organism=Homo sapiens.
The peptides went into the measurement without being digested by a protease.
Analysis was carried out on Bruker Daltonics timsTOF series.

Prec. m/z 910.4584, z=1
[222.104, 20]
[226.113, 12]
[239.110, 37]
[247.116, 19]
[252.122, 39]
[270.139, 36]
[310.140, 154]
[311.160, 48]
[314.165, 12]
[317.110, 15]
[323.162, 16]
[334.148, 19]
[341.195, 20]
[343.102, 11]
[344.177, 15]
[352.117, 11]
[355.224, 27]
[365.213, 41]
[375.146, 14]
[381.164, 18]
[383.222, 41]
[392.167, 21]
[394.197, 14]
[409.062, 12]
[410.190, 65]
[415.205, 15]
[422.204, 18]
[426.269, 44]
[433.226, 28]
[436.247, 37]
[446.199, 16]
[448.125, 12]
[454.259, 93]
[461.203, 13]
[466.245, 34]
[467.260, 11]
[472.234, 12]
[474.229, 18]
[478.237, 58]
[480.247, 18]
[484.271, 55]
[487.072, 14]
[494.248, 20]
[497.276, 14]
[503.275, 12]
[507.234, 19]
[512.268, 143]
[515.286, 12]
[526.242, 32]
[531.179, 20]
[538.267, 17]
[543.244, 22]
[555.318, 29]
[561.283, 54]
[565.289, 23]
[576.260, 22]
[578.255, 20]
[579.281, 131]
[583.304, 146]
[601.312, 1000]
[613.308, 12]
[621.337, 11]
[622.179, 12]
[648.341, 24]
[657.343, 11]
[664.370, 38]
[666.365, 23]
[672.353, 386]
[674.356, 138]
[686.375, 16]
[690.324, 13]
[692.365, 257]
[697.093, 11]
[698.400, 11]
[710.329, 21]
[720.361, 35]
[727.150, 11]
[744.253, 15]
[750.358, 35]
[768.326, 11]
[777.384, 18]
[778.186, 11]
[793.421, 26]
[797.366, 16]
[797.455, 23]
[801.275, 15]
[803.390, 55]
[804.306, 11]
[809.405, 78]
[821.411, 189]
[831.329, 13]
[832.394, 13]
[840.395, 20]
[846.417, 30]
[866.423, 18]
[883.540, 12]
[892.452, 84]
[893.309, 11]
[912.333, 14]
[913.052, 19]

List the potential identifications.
{"THAPATLEA": 0.99}

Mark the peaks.
239.110 b2
270.139 int. PAT
310.140 b3
314.165 y3-18
344.177 int. TLE
383.222 int. PATL
415.205 y4-18
433.226 y4
478.237 b5
512.268 int. PATLE
561.283 b6-18
579.281 b6
583.304 y6-18
601.312 y6
664.370 a7
672.353 y7
674.356 b7-18
692.365 b7
793.421 a8
803.390 b8-18
809.405 y8
821.411 b8
892.452 precursor-18